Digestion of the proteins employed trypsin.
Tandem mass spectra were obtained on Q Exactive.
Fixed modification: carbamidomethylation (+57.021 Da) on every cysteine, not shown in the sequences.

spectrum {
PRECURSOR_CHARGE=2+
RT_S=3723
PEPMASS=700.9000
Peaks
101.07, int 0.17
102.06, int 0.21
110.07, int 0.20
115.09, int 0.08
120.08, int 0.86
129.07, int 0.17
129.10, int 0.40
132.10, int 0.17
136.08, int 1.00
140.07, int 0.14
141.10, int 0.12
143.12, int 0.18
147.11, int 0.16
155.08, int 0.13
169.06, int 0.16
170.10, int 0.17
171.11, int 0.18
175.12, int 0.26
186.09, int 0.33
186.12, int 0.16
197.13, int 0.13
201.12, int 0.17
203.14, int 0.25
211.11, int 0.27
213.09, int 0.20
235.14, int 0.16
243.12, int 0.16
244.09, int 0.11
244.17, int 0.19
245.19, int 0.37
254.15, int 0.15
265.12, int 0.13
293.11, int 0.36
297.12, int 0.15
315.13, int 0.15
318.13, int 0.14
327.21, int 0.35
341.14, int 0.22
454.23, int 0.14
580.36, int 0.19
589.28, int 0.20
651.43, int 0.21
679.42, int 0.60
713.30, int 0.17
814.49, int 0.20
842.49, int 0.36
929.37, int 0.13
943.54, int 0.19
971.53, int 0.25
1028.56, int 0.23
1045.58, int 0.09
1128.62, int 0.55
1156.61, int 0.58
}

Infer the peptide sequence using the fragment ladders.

Neutral precursor mass: 1399.785 Da, from m/z 700.9000 at charge 2+.

For the b series, read from the N-terminus and start from a proton (1.007):
b2 171.11: +170.10 = a gap that may be A + V, or G + L/I (this step gives no order)
b3 327.21: +156.10 = R
b? 580.36: +253.15 = a gap that may be P + R (this step gives no order)
b? 679.42: +99.06 = V
b? 842.49: +163.07 = Y
b? 971.53: +129.04 = E
b? 1028.56: +57.03 = G
b? 1156.61: +128.05 = Q
MH+ minus water minus the last b ion: 226.17 = a mass that would fit L/I + L/I

The steps fix [gap 170.10]R[gap 253.15]VYEGQ[gap 226.17], where a mass stands for residues that they leave open.

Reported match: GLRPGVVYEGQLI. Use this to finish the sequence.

GL accounts for the 170.10 gap (calc. 170.106).
PGV accounts for the 253.15 gap (calc. 253.143).
LI accounts for the 226.17 gap (calc. 226.168).
The peptide's calculated mass is 1399.782 Da.

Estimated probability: 99%
Fragment ions: 136.08: imm Y, 679.42: b7, 1156.61: b11, 1128.62: a11, 245.19: y2, 842.49: b8, 327.21: b3, 971.53: b9, 1028.56: b10, 651.43: a7, 102.06: imm E, 814.49: a8, 580.36: b6, 943.54: a9, 171.11: b2, 143.12: a2, 101.07: imm Q, 132.10: y1, 297.12: int EGQ-H2O, 315.13: int EGQ, 254.15: int PGV